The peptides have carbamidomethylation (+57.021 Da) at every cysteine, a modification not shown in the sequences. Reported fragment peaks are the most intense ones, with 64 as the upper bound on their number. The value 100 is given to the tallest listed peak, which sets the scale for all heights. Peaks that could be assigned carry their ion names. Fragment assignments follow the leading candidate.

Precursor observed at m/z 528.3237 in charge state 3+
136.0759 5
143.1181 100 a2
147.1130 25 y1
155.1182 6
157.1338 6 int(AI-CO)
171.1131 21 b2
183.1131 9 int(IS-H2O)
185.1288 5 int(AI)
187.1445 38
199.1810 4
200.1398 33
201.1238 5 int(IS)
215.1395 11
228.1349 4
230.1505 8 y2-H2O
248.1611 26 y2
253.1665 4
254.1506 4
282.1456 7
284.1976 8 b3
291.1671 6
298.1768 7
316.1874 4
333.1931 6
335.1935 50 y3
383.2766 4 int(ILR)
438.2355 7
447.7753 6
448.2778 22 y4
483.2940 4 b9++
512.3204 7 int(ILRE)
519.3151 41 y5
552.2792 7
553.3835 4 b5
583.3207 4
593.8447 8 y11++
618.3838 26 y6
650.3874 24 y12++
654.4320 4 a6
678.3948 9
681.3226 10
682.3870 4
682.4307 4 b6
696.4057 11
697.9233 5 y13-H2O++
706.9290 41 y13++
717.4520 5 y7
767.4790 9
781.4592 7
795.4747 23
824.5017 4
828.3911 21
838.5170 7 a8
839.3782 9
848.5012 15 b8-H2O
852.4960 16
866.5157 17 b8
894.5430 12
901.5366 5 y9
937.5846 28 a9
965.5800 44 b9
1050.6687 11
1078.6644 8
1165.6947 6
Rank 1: GIILREPSVVAISTK - high
Molecular formula: C71H127N19O21
Calculated monoisotopic mass: 1581.9454 Da
Mass error: +2.4 ppm
Bonds covered: 12 of 14
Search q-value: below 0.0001
From protein: Cell shape-determining protein MreB (ppx, D5RDX3)
Location: 39-53
Protein's organism: Fusobacterium nucleatum
Measured neutral mass: 1581.949 Da

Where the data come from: The sample derives from Fusobacterium nucleatum subsp. nucleatum ATCC 23726. Sample details: strain: ATCC 23726; material: cells; genome: NZ_CP028109.1. Digested with trypsin. Precursors were fragmented using HCD; instrument: Orbitrap Fusion.